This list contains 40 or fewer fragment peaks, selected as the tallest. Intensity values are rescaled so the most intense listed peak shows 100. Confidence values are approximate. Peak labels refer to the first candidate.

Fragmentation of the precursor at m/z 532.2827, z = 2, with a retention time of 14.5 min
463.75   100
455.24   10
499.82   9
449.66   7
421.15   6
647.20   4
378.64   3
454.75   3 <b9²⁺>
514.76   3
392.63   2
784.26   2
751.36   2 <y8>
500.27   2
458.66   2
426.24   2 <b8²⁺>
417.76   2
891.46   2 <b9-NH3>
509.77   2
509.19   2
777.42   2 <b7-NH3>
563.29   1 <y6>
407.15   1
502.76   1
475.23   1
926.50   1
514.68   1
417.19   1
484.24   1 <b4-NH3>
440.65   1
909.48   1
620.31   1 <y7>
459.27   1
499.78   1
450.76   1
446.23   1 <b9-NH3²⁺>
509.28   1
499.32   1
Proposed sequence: RRMGPPVGGH
Confidence: probable
Molecular formula: C44H74N18O11S; Calculated mass: 1062.5505 Da; Intensity explained: 8%; Cleavages seen: 5 of 9; Order taken from the database: P5-G8

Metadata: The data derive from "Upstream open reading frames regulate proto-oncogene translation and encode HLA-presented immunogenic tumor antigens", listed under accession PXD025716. Sample organism: Homo sapiens. Enzyme field: none; sample not digested. Precursors were fragmented using CID.